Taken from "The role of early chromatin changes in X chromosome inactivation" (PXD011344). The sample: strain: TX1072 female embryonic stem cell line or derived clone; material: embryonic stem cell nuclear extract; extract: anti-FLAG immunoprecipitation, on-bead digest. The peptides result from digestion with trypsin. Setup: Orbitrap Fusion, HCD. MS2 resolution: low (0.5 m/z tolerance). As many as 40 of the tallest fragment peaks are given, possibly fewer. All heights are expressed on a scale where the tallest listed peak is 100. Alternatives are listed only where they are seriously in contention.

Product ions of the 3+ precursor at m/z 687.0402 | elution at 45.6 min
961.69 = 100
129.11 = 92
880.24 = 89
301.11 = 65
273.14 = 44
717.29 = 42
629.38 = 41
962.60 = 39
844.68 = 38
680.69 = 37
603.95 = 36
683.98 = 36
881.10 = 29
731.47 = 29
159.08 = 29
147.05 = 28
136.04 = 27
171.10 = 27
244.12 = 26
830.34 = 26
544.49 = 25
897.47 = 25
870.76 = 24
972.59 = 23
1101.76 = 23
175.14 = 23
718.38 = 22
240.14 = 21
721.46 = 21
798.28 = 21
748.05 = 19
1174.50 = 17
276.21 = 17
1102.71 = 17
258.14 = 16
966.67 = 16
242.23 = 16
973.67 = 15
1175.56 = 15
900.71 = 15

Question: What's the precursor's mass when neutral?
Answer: 2058.099 Da, where the mass equals 3 times (m/z − 1.00728).

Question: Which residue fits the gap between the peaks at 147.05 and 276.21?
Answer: The difference is 129.16, which corresponds to glutamate (E), residue mass 129.04.

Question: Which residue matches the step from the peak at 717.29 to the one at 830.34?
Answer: The gap equals 113.05 and corresponds to leucine or isoleucine (L/I), which has a residue mass of 113.08.

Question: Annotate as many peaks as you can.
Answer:
mz,ion
147.05,y1
276.21,y2
731.47,y6
972.59,y8
1101.76,y9
844.68,y14 2+
880.24,y15 2+
961.69,y16 2+
301.11,b2
717.29,b6
830.34,b7
544.49,b9 2+
721.46,b12 2+
129.11,y1-H2O
258.14,y2-H2O
273.14,a2
136.04,immonium Y
718.38,b6 13C
973.67,y8 13C
1102.71,y9 13C

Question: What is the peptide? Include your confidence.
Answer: HYASEEIKEKLLQLTEK, probability 99%

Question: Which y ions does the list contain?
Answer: y1, y2, y6, y8, y9, y14, y15 and y16.

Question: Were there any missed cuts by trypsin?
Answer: Yes: after K8 and K10 (2 in all).

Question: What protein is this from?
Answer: Spectrin beta chain, non-erythrocytic 1 (Sptbn1, Q62261), residues 1982 to 1998.

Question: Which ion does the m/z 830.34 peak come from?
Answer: The ion at m/z 830.34 is b7, corresponding to the first 7 residues (HYASEEI), charge 1+.